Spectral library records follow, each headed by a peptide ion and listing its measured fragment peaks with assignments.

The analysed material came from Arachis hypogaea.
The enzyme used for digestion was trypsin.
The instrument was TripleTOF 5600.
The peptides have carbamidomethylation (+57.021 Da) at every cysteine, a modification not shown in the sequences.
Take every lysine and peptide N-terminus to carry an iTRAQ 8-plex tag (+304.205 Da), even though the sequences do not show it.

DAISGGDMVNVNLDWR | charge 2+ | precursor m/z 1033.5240
2066.004	1000 = prec
361.198	182 = y2
201.185	71
420.248	65
420.233	58 = b1
361.212	53
451.320	50
219.196	45
404.279	45
660.388	44
1024.517	44 = prec-H2O²⁺
965.060	43
893.500	42
1146.565	41 = y9
491.286	40
305.211	40 = cleaved tag
491.261	40
604.380	40
920.443	38 = b7
604.348	38 = b3
1462.662	38 = y13
517.353	35
964.545	33
508.335	33
376.252	33
175.118	30 = y1
259.098	30
204.088	28
1146.637	27
143.104	25
1264.603	25 = b10
163.111	25
1363.686	25 = b11
418.288	24
992.592	24
961.528	23
1051.495	22 = b8
441.197	22
780.414	21
138.059	21
147.111	20
1463.702	20
141.098	20
451.300	20
964.589	20
145.104	20
576.385	20
1015.514	20 = y8
1462.716	20
576.355	19 = a3
748.424	19 = b5
434.245	19
662.410	19
691.349	18
691.389	18 = b4
722.420	18
991.461	18
203.186	17
1024.993	17 = prec-NH3²⁺
703.355	17 = y5
1333.718	17
775.443	16
598.383	16
775.387	16
Conf.: firm, 99%

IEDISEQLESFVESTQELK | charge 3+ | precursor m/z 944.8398
775.445	1000 = b4
662.360	776 = b3
451.326	707 = y1
1119.587	683 = b7
259.094	661
1119.550	653
1119.614	643
662.382	582
991.515	582 = b6
862.480	579 = b5
201.185	545
219.197	504
991.571	448 = y6-H2O
1117.639	407
973.516	392 = b6-H2O
693.444	379 = y3
418.288	374 = b1
1232.663	374 = b8
1431.732	363 = b10-NH3
564.393	354 = y2
1237.694	346 = y8
451.300	340
547.330	336 = b2
973.508	281
564.422	280
1232.677	271
1138.598	266 = y7
354.176	266
447.166	266
1430.753	265
145.105	262
445.158	262
230.118	261
255.082	261
1009.574	261 = y6
221.197	243
258.111	243
922.532	243 = y5
1139.635	243
345.141	229 = int SEQ
821.513	225 = y4
240.097	224
243.134	224 = int LE
312.156	224
388.142	224
159.085	210
1009.543	210
136.077	205
217.081	205 = int SE
560.251	205
804.484	205 = y4-NH3
1009.618	205
261.098	194
1430.741	192 = b10-H2O
141.102	192
199.072	187 = int SE-H2O
241.084	187
305.216	187
844.447	184
1115.607	183
1116.589	173
948.516	169
418.313	168
573.253	168
Conf.: firm, 99%

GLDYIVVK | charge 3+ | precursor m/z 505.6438
590.346	1000 = b3
201.183	394
451.313	358 = y1
136.076	353 = immonium Y
753.385	231
753.410	207 = b4
1408.801	192
138.038	167
550.386	161 = y2
362.233	148 = b1
550.367	134
590.324	119
725.412	114 = a4
259.094	114
451.331	113
1227.729	102
203.184	95
143.103	94
219.189	92
649.457	84 = y3
110.072	81
919.539	78
866.509	76 = b5
649.441	72
447.322	69 = a2
362.220	65
753.438	58
754.427	57
159.098	55
205.191	54
215.121	53
106.066	52
866.470	52
305.218	50
221.195	48
1032.631	48
362.250	47
223.202	45
147.111	45
305.209	45
564.397	44
396.152	44
550.405	42
140.055	41
196.109	41
867.487	40
219.203	40
145.107	40
256.095	40
171.150	38
129.103	36
552.243	36
475.321	35 = b2
141.100	34
651.300	34
1507.810	34
332.201	33
433.262	33
1029.548	31
415.917	31
580.360	31
233.135	30
141.092	29
772.453	29
Conf.: firm, 99%